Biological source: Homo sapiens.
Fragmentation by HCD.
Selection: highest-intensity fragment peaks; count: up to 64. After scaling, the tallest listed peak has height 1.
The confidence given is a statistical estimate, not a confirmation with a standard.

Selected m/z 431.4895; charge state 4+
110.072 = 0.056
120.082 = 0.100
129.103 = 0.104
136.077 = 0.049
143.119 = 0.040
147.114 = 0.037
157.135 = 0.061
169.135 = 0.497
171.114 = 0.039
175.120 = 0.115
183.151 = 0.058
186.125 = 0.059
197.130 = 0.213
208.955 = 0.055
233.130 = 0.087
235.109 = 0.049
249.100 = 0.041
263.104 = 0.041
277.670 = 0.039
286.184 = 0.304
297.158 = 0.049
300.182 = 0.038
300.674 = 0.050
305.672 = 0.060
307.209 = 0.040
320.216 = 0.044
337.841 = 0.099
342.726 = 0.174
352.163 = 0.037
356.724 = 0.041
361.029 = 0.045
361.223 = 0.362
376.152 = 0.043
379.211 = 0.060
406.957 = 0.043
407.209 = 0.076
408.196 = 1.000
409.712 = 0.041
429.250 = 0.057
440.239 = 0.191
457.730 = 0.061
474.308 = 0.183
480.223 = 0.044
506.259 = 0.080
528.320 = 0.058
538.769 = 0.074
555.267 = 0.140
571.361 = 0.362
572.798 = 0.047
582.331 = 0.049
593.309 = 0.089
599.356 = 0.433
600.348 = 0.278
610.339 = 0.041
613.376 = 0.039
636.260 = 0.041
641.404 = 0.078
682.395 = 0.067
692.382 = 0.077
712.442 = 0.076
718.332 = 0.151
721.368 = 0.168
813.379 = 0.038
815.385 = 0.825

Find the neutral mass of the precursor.
1721.929 Da, calculated as (m/z − 1.00728) × 4.

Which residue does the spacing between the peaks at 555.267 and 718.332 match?
Difference 163.065, in line with tyrosine (Y) (residue mass 163.063).

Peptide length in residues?
It contains 15 residues.

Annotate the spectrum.
408.20 y6^2, 815.39 y6, 169.14 internal PV-CO, 599.36 b6, 571.36 a6, 197.13 internal PV, 440.24 y3, 718.33 y5, 555.27 y4, 175.12 y1, 129.10 b2^2, 337.84 y8^3, 506.26 y8^2, 712.44 b7, 457.73 y7^2, 186.13 internal KG, 528.32 b5, 429.25 b4, 110.07 imm. H, 136.08 imm. Y, 582.33 b6-NH3, 376.15 internal PYD, 356.72 b7^2, 143.12 internal VA-CO, 171.11 internal VA, 300.18 b6^2

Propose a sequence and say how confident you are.
KKGDVALPVPYDHQR
Estimated confidence: 99%

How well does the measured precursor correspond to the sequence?
The calculated value is m/z 431.4876, and the resulting error is +4.4 ppm.